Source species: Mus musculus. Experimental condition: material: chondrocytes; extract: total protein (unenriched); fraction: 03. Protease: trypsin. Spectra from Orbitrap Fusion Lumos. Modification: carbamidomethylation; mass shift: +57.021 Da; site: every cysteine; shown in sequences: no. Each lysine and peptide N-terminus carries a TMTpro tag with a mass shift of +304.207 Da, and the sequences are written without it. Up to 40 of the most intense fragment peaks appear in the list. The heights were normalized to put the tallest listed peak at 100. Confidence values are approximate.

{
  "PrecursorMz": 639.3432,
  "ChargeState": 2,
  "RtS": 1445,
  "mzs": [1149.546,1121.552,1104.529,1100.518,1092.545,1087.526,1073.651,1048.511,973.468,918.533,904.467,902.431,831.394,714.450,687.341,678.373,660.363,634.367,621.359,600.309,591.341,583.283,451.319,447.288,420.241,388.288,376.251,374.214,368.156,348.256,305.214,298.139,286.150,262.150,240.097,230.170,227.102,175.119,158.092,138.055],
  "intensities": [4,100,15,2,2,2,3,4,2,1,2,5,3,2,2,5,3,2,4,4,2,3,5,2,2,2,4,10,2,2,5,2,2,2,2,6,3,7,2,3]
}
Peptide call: AAGSSPEAGAR
Assignment confidence: 99%
Calculated mass: 1276.6696 Da
Error: +1.7 ppm
Share of listed intensity explained: 27%
Bond coverage: 6 of 10
Source protein: Disintegrin and metalloproteinase domain-containing protein 19 (Adam19, O35674)
Residues the ladder does not order: G3-S4, P6-E7, A8-A10
Marked peaks:
  158.092 y1-NH3
  175.119 y1
  286.150 y3-NH3
  298.139 int(PEA)
  305.214 whole tag
  348.256 a1
  374.214 y4
  376.251 b1
  447.288 b2
  583.283 y6-NH3
  591.341 b4
  600.309 y6
  660.363 b5-H2O
  678.373 b5
  687.341 y7
  831.394 y9
  902.431 y10
  904.467 b7